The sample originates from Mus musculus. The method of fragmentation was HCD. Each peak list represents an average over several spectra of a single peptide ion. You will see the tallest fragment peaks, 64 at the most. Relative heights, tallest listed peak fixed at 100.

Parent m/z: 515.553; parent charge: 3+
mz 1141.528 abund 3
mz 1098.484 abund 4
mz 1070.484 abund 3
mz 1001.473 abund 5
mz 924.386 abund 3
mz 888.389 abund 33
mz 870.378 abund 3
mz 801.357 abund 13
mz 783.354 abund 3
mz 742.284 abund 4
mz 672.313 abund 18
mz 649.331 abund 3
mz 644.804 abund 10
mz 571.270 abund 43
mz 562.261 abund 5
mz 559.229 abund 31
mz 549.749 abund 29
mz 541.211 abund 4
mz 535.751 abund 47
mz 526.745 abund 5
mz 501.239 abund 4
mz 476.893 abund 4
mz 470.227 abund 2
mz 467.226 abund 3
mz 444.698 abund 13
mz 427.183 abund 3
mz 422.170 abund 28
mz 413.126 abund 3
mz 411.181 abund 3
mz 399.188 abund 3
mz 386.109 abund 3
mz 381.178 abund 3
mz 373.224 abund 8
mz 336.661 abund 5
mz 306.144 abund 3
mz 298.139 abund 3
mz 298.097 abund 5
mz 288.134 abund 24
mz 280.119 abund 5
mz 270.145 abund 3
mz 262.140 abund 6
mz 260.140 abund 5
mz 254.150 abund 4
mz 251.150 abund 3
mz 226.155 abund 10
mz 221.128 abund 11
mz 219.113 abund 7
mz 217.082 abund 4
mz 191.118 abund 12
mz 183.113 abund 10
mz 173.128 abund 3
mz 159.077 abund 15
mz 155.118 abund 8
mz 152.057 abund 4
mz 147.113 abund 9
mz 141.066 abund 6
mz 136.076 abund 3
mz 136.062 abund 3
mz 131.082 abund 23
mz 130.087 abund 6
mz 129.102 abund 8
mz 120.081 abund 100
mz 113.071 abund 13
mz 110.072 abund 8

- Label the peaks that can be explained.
  immonium H: 110.072
immonium F: 120.081
y1-H2O: 129.102
y1-NH3: 130.087
a2: 131.082
b2-H2O: 141.066
y1: 147.113
b2: 159.077
internal FA-CO: 191.118
internal SE: 217.082
internal FA: 219.113
internal LH: 251.150
y2: 262.140
y4++: 280.119
b3-H2O: 288.134
internal HC(+57.02): 298.097
b3: 306.144
y5++: 336.661
internal FAS(+79.97): 386.109
internal LHC(+57.02): 411.181
internal HC(+57.02)D: 413.126
y3: 422.170
y7++: 444.698
internal SELH: 467.226
y8++: 501.239
y9-H3PO4++: 535.751
y4-H2O: 541.211
y4: 559.229
y10-H3PO4++: 571.270
y11-H3PO4++: 644.804
y5: 672.313
y6-H2O: 783.354
y6: 801.357
y7-H2O: 870.378
y7: 888.389
y8: 1001.473
y10-H3PO4: 1141.528

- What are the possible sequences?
  GTFAS(+79.97)LSELHC(+57.02)DK [0.99]

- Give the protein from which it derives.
  Hemoglobin subunit beta-2 (Hbb-b2, P02089), residues 84 to 96 (not unique: other genes encoding it, 1).

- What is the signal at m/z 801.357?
  At m/z 801.357 the ion is y6, which denotes the last 6 residues (ELHCDK), charge 1+.